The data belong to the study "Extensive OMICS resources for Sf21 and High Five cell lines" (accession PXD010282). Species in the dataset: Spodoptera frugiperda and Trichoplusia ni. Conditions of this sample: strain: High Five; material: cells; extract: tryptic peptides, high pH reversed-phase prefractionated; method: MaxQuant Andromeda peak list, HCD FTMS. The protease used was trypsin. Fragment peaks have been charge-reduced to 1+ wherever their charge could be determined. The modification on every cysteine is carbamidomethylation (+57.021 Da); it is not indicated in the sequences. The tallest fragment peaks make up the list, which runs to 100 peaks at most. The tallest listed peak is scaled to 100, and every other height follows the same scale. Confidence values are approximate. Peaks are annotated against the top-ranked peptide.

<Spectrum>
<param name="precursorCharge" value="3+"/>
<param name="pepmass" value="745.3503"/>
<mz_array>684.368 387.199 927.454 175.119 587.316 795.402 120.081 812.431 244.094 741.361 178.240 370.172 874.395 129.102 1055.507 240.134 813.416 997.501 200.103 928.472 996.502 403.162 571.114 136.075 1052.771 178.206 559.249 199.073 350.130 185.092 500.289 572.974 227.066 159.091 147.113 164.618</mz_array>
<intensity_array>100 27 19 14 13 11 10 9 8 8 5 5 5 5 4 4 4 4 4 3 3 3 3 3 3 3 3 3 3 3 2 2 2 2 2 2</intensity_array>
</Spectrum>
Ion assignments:
m/z 684.368: y6
m/z 387.199: y3
m/z 927.454: y8
m/z 175.119: y1
m/z 587.316: y5
m/z 795.402: y7-17
m/z 120.081: immonium F
m/z 812.431: y7
m/z 244.094: int QD
m/z 741.361: b6-18
m/z 370.172: y3-17
m/z 874.395: b7
m/z 1055.507: y9
m/z 240.134: b2-18
m/z 200.103: int AQ
m/z 403.162: int WDT
m/z 559.249: b4
m/z 185.092: int PS
m/z 500.289: y4
m/z 159.091: immonium W
Candidate sequences:
1. EKWDTVDFSAQDQPSLPDR (very strong)
Modified residues: none
Theoretical neutral mass: 2233.0287 Da
Precursor mass error: +0.1 ppm